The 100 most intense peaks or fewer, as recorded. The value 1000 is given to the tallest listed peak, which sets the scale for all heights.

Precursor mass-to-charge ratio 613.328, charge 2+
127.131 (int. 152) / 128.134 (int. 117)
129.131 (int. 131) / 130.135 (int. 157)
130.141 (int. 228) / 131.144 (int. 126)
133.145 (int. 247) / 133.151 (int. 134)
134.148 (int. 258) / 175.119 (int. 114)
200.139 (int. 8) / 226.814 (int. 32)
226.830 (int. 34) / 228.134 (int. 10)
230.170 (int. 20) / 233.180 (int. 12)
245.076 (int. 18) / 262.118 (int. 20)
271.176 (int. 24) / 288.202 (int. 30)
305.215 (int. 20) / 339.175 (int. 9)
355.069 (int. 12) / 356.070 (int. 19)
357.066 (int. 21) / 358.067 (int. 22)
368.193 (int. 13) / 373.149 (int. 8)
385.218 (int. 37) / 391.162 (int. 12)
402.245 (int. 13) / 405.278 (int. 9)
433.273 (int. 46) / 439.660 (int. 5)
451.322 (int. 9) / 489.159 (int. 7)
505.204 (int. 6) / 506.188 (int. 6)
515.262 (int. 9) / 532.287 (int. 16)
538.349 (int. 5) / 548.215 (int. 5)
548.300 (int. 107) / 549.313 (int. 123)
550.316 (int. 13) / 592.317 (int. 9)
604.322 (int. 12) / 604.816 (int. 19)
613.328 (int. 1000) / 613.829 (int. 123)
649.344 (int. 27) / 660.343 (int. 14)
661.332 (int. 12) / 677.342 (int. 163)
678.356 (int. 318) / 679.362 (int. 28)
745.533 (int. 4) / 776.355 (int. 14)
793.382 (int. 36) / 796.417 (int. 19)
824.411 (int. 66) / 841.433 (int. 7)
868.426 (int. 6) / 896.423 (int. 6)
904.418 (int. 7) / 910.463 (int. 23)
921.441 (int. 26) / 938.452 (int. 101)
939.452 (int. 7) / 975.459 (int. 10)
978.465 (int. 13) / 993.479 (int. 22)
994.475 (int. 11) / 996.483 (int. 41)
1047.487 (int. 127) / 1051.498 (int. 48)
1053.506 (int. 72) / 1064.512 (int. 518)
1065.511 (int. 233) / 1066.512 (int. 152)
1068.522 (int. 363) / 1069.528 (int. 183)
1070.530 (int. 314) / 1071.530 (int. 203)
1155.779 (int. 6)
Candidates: {"[TMTpro]-QDEFNLR": "80%", "[TMTpro]-QDEFNIR": "20%"}
These differ only by I and L, which have the same mass.
Annotation, assuming the first:
* 127.131 = reporter ion
* 128.134 = reporter ion
* 129.131 = reporter ion
* 130.135 = reporter ion
* 130.141 = reporter ion
* 131.144 = reporter ion
* 133.145 = reporter ion
* 133.151 = reporter ion
* 134.148 = reporter ion
* 175.119 = y1
* 200.139 = int NL-CO
* 228.134 = int NL
* 245.076 = int DE
* 262.118 = int FN
* 271.176 = y2-NH3
* 288.202 = y2
* 305.215 = cleaved tag
* 373.149 = int EFN-H2O
* 385.218 = y3-NH3
* 391.162 = int EFN
* 402.245 = y3
* 405.278 = a1
* 433.273 = b1
* 506.188 = int DEFN
* 532.287 = y4-NH3
* 548.300 = b2
* 549.313 = y4
* 550.316 = y4 isotope
* 604.322 = precursor-H2O++
* 604.816 = precursor-NH3++
* 613.328 = precursor++
* 613.829 = precursor++ isotope
* 649.344 = a3
* 660.343 = y5-H2O
* 661.332 = y5-NH3
* 677.342 = b3
* 678.356 = y5
* 679.362 = y5 isotope
* 776.355 = y6-NH3
* 793.382 = y6
* 796.417 = a4
* 824.411 = b4
* 910.463 = a5
* 938.452 = b5
* 939.452 = b5 isotope

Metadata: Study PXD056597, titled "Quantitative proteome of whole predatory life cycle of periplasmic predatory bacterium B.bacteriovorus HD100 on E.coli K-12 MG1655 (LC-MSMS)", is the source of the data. The sample was prepared from Bdellovibrio bacteriovorus HD100. The peptides result from digestion with trypsin. The instrument in this experiment was Orbitrap Fusion Lumos.